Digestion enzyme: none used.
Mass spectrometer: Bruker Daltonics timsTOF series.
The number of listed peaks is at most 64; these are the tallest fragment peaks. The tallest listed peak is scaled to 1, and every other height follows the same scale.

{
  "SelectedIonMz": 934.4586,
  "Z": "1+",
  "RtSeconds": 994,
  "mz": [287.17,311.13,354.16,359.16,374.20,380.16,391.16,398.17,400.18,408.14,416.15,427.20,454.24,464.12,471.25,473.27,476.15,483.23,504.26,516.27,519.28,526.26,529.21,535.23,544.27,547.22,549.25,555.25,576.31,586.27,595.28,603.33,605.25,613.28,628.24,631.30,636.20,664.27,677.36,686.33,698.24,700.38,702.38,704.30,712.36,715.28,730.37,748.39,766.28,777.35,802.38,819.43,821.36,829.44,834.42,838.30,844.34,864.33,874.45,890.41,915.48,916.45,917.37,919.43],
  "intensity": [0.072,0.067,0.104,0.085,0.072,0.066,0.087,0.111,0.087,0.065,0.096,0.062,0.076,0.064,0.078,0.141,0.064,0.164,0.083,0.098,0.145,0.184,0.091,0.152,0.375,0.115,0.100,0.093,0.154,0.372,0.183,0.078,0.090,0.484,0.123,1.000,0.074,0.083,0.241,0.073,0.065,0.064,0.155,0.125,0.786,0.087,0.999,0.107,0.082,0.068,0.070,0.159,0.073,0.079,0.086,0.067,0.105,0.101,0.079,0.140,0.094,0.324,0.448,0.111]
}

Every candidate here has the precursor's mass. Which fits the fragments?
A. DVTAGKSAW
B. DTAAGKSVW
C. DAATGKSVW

Answer: C

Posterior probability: 99%
Assignments: [(287.17, "TGK internal"), (359.16, "b4"), (374.20, "TGKS internal"), (398.17, "b5-H2O"), (516.27, "a6"), (519.28, "y4"), (526.26, "b6-H2O"), (544.27, "b6"), (576.31, "y5"), (613.28, "b7-H2O"), (631.30, "b7"), (677.36, "y6"), (702.38, "a8"), (712.36, "b8-H2O"), (730.37, "b8"), (748.39, "y7"), (819.43, "y8"), (916.45, "precursor-H2O")]